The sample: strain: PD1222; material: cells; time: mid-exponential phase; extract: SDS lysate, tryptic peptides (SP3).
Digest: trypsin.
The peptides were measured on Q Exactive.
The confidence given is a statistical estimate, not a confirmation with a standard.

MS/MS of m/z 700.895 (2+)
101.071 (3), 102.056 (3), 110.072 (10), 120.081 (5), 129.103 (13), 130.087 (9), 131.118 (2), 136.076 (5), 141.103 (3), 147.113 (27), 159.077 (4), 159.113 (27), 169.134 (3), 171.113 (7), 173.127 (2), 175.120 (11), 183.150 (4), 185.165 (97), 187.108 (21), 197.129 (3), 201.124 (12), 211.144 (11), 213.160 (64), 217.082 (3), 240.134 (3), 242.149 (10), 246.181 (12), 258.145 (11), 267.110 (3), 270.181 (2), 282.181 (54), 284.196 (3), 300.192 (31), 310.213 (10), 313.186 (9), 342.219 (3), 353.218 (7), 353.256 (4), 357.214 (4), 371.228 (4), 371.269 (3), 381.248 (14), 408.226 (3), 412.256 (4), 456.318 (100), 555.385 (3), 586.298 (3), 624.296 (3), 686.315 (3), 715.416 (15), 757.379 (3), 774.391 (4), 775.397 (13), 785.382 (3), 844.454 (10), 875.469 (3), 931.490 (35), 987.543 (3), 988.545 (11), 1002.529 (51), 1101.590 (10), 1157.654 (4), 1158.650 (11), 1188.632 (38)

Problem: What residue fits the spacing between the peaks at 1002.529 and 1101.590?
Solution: The match is valine (V): gap 99.061, residue mass 99.068.

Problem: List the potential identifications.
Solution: VLSVASEC(cam)VPLVK [almost certain, 99%]

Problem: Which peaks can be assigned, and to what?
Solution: 147.113 y1+ | 246.181 y2+ | 456.318 y4+ | 555.385 y5+ | 715.416 y6+ | 844.454 y7+ | 931.490 y8+ | 1002.529 y9+ | 1101.590 y10+ | 1188.632 y11+ | 213.160 b2+ | 300.192 b3+ | 129.103 y1-H2O+ | 130.087 y1-NH3+ | 586.298 y11-NH3++ | 282.181 b3-H2O+ | 381.248 b4-H2O+ | 185.165 a2+ | 159.077 internal AS | 159.113 internal SV-CO | 169.134 internal VP-CO | 171.113 internal VA | 173.127 internal LS-CO | 183.150 internal PL-CO | 187.108 internal SV | 197.129 internal VP | 201.124 internal LS | 211.144 internal PL | 217.082 internal SE | 240.134 internal SVA-H2O | 258.145 internal SVA | 310.213 internal VPL | 371.228 internal LSVA | 102.056 imm E

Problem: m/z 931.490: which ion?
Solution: Peak m/z 931.490 -> y8+: the last 8 residues (SECVPLVK), charge 1+.

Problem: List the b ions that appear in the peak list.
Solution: b2 and b3.

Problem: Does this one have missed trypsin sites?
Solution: There are none.

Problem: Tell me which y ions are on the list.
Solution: y1, y2, y4, y5, y6, y7, y8, y9, y10 and y11.